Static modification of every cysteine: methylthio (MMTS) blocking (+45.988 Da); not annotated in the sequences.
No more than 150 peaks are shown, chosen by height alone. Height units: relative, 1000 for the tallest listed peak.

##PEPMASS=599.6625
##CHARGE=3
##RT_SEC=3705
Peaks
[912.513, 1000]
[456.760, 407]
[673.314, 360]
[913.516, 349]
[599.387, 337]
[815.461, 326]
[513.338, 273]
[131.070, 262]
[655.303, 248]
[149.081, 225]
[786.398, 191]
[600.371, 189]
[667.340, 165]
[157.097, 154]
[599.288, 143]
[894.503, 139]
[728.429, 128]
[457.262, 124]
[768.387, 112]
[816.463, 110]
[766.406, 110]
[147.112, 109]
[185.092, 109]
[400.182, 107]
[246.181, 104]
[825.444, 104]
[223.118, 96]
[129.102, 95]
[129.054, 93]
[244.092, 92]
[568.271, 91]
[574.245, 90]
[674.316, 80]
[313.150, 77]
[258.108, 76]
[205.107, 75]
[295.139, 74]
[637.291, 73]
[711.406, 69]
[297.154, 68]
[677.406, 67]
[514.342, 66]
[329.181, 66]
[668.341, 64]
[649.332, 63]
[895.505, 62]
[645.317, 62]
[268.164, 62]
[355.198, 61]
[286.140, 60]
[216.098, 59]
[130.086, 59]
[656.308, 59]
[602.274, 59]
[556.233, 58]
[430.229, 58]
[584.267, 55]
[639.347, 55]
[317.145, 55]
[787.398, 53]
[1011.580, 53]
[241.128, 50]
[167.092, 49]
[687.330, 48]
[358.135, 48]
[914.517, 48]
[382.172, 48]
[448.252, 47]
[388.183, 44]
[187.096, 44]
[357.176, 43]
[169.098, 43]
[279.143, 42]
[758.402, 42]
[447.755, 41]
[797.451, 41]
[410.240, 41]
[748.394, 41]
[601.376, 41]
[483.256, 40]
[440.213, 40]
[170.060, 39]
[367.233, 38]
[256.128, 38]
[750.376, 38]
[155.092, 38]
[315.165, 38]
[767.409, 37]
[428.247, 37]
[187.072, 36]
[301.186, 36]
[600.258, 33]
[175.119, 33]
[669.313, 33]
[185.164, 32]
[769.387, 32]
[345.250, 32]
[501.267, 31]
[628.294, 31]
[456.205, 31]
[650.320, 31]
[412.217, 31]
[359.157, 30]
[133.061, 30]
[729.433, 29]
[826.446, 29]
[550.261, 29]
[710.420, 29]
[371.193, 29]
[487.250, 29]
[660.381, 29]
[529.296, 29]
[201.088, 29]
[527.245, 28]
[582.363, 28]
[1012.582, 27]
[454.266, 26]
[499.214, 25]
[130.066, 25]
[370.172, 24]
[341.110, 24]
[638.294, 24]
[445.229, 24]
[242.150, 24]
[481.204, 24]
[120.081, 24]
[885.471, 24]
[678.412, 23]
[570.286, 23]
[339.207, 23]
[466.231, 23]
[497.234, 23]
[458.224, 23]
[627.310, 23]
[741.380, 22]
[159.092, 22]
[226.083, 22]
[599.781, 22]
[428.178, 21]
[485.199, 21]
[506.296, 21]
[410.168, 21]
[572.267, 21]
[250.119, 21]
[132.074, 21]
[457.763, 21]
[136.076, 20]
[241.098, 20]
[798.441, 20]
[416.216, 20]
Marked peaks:
147.112	y_1 +K
246.181	y_2 +V
345.250	y_3 +V
513.338	y_5 +PA
728.429	y_7 +QS
815.461	y_8 +S
912.513	y_9 +P
456.760	y_9++
1011.580	y_10 +V
506.296	y_10++
157.097	b_2 +VG
286.140	b_3 +E
357.176	b_4 +A
458.224	b_5 +T
602.274	b_7 +SG
673.314	b_8 +A
786.398	b_9 +I
885.471	b_10 +V
130.086	y_1-NH3
582.363	y_6-H2O
710.420	y_7-H2O
711.406	y_7-NH3
797.451	y_8-H2O
798.441	y_8-NH3
894.503	y_9-H2O
447.755	y_9-H2O++
448.252	y_9-NH3++
440.213	b_5-H2O
527.245	b_6-H2O
584.267	b_7-H2O
655.303	b_8-H2O
768.387	b_9-H2O
129.102	a_2
329.181	a_4
430.229	a_5
645.317	a_8
758.402	a_9
169.098	int PA
185.092	int PS
187.072	int GE
201.088	int EA
216.098	int SQ
242.150	int GAI
256.128	int SPA
258.108	int GEA
268.164	int PAV
295.139	int PSQ-H2O
313.150	int PSQ
317.145	int ATSG
355.198	int SPAV
359.157	int GEAT
367.233	int PAVV
400.182	int PSQS
412.217	int VPSQ
497.234	int PSQSP
568.271	int PSQSPA
457.262	y_9++ iso1
457.763	y_9++ iso2
514.342	y_5 iso1
656.308	b_8-H2O iso1
674.316	b_8 iso1
729.433	y_7 iso1
769.387	b_9-H2O iso1
787.398	b_9 iso1
816.463	y_8 iso1
895.505	y_9-H2O iso1
913.516	y_9 iso1
914.517	y_9 iso2
1012.582	y_10 iso1
Candidate sequences:
  VGEATSGAIVPSQSPAVVK, probability 99%
Elemental formula: C78H133N21O27
Precursor error: -1.3 ppm
Matched intensity: 61%
Precursor neutral mass: 1795.966 Da
Residues whose order the peaks leave open: V1-G2, S6-G7, Q13-S14, P15-A16

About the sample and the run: Taxon: Marchantia polymorpha. Peptides were generated by digestion with trypsin. Run on Orbitrap Exploris 480, fragmented with HCD.